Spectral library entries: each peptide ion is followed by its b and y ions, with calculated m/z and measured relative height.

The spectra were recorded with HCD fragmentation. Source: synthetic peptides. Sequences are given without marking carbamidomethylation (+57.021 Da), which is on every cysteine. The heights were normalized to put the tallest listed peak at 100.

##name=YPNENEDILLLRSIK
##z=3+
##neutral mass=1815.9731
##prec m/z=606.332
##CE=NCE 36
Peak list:
147.113	20 "y1"
260.197	1 "y2"
261.123	11 "b2"
308.711	2 "y5++"
347.229	6 "y3"
365.253	10 "y6++"
375.166	4 "b3"
421.795	14 "y7++"
478.337	11 "y8++"
503.330	18 "y4"
504.209	7 "b4"
535.850	3 "y9++"
600.372	4 "y10++"
616.414	60 "y5"
618.252	7 "b5"
657.393	11 "y11++"
721.914	12 "y12++"
729.498	100 "y6"
747.294	7 "b6"
778.936	26 "y13++"
827.462	13 "y14++"
842.582	69 "y7"
862.321	39 "b7"
955.666	23 "y8"
975.405	6 "b8"
1070.693	17 "y9"
1199.736	7 "y10"
1313.779	10 "y11"
1442.821	2 "y12"

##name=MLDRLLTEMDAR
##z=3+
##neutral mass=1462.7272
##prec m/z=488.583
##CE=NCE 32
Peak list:
175.119	15 "y1"
245.132	6 "b2"
246.156	100 "y2"
258.634	2 "b4++"
315.176	2 "b5++"
361.183	14 "y3"
492.223	23 "y4"
516.260	11 "b4"
552.795	14 "y9++"
610.309	41 "y10++"
621.266	19 "y5"
629.344	15 "b5"
666.851	58 "y11++"
722.314	23 "y6"
742.428	11 "b6"
835.398	4 "y7"
843.476	3 "b7"
948.482	3 "y8"
972.518	4 "b8"

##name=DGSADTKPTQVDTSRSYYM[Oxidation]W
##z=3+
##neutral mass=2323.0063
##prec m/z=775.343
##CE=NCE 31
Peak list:
173.056	35 "b2"
205.097	100 "y1"
260.088	51 "b3"
331.125	16 "b4"
352.133	67 "y2"
446.152	21 "b5"
515.196	13 "y3"
547.199	32 "b6"
675.294	9 "b7"
780.368	19 "b15++"
823.884	17 "b16++"
873.395	20 "b9"
905.416	65 "b17++"
986.948	67 "b18++"
997.452	18 "y16++"
1001.453	33 "b10"
1008.424	11 "y7"
1060.465	52 "b19++"
1109.472	17 "y8"
1215.549	17 "b12"
1224.499	29 "y9"

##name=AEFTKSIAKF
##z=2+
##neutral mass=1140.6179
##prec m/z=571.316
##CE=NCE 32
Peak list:
166.086	51 "y1"
201.087	100 "b2"
294.181	52 "y2"
348.155	16 "b3"
365.218	18 "y3"
397.742	14 "y7++"
449.203	12 "b4"
471.276	63 "y8++"
478.302	12 "y4"
535.798	17 "y9++"
565.334	25 "y5"
664.330	18 "b6"
693.429	36 "y6"
794.477	51 "y7"
848.451	35 "b8"
941.545	54 "y8"

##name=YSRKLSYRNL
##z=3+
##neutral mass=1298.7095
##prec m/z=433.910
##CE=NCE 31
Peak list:
132.102	2 "y1"
246.145	1 "y2"
251.103	2 "b2"
324.695	25 "b5++"
326.674	1 "y5++"
368.211	3 "b6++"
402.246	8 "y3"
407.204	5 "b3"
525.314	8 "y8++"
527.793	3 "b8++"
535.299	18 "b4"
565.309	21 "y4"
568.830	100 "y9++"
584.815	11 "b9++"
648.383	4 "b5"
652.341	51 "y5"
765.425	6 "y6"
893.520	2 "y7"

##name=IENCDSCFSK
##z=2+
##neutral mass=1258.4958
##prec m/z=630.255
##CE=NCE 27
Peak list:
147.113	6 "y1"
234.145	13 "y2"
243.134	57 "b2"
357.177	7 "b3"
381.213	8 "y3"
452.170	6 "y7++"
509.192	20 "y8++"
517.208	2 "b4"
541.244	7 "y4"
573.713	7 "y9++"
628.276	19 "y5"
632.234	2 "b5"
743.303	24 "y6"
903.333	26 "y7"
1017.376	100 "y8"
1146.419	28 "y9"

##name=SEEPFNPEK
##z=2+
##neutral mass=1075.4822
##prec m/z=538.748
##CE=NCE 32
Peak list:
147.113	7 "y1"
217.082	84 "b2"
276.155	3 "y2"
346.124	11 "b3"
366.190	21 "y6++"
373.208	50 "y3"
487.251	20 "y4"
634.320	10 "y5"
731.372	100 "y6"
860.415	28 "y7"

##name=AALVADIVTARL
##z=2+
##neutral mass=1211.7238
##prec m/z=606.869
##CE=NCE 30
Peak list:
143.081	10 "b2"
256.166	68 "b3"
355.234	23 "b4"
359.240	7 "y3"
426.271	6 "b5"
460.288	17 "y4"
541.298	7 "b6"
559.356	32 "y5"
654.382	4 "b7"
672.440	23 "y6"
787.467	49 "y7"
858.504	100 "y8"
957.573	35 "y9"
1070.657	5 "y10"

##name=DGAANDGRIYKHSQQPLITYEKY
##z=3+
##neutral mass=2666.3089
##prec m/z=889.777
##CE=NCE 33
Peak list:
173.056	30 "b2"
182.081	11 "y1"
244.093	93 "b3"
310.176	100 "y2"
315.130	14 "b4"
439.219	16 "y3"
544.200	8 "b6"
602.282	11 "y4"
649.815	5 "b12++"
693.331	13 "b13++"
703.330	19 "y5"
753.883	7 "y12++"
757.361	27 "b14++"
816.414	7 "y6"
821.390	63 "b15++"
869.916	14 "b16++"
870.406	20 "b9"
926.458	41 "b17++"
983.000	33 "b18++"
1026.551	19 "y8"
1033.524	34 "b19++"
1115.056	10 "b20++"
1161.565	27 "b11"
1179.577	15 "b21++"
1369.700	4 "y11"

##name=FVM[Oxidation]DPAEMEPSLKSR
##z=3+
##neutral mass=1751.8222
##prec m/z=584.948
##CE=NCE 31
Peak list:
175.119	5 "y1"
247.144	21 "b2"
262.151	8 "y2"
344.211	40 "y6++"
390.246	7 "y3"
394.180	7 "b3"
474.253	4 "y8++"
503.330	5 "y4"
509.206	8 "b4"
538.774	6 "y9++"
574.292	10 "y10++"
590.362	11 "y5"
606.259	2 "b5"
622.819	100 "y11++"
677.296	5 "b6"
680.332	29 "y12++"
687.415	87 "y6"
753.850	42 "y13++"
803.384	3 "y14++"
806.339	14 "b7"
816.457	21 "y7"
937.379	3 "b8"
947.498	28 "y8"
1066.422	2 "b9"
1076.541	14 "y9"
1147.578	7 "y10"
1244.630	10 "y11"

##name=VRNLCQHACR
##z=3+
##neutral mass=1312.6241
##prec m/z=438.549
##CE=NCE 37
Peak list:
175.119	37 "y1"
256.177	16 "b2"
272.126	12 "y4++"
335.150	28 "y2"
370.220	39 "b3"
406.187	100 "y3"
483.304	34 "b4"
543.246	51 "y4"
643.334	17 "b5"
771.393	26 "b6"

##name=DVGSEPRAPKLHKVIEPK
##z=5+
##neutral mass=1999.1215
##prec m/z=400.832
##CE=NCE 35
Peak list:
147.113	19 "y1"
187.108	100 "y3++"
215.103	6 "b2"
244.166	55 "y2"
357.231	2 "y6++"
373.208	2 "y3"
425.761	6 "y7++"
482.303	1 "y8++"
486.292	5 "y4"
504.984	21 "y13+++"
547.998	4 "y14+++"
577.009	3 "y15+++"
585.361	6 "y5"
713.456	3 "y6"

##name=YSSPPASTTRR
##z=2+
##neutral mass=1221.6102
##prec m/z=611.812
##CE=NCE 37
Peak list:
175.119	33 "y1"
251.103	9 "b2"
331.220	2 "y2"
338.135	2 "b3"
346.196	2 "y6++"
394.722	35 "y7++"
432.268	1 "y3"
443.249	100 "y8++"
486.765	41 "y9++"
530.281	19 "y10++"
533.315	2 "y4"
620.347	5 "y5"
691.385	6 "y6"
788.437	29 "y7"
885.490	13 "y8"
972.522	3 "y9"
1048.506	5 "b10"
1059.554	3 "y10"

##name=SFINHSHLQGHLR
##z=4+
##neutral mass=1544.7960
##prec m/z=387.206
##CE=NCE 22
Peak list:
175.119	1 "y1"
235.108	10 "b2"
288.203	1 "y2"
316.510	2 "y8+++"
362.197	8 "y9+++"
400.211	25 "y10+++"
430.746	2 "y7++"
437.906	100 "y11+++"
474.262	7 "y8++"
482.283	7 "y4"
486.929	21 "y12+++"
542.792	14 "y9++"
599.813	17 "y10++"
610.342	6 "y5"
723.426	1 "y6"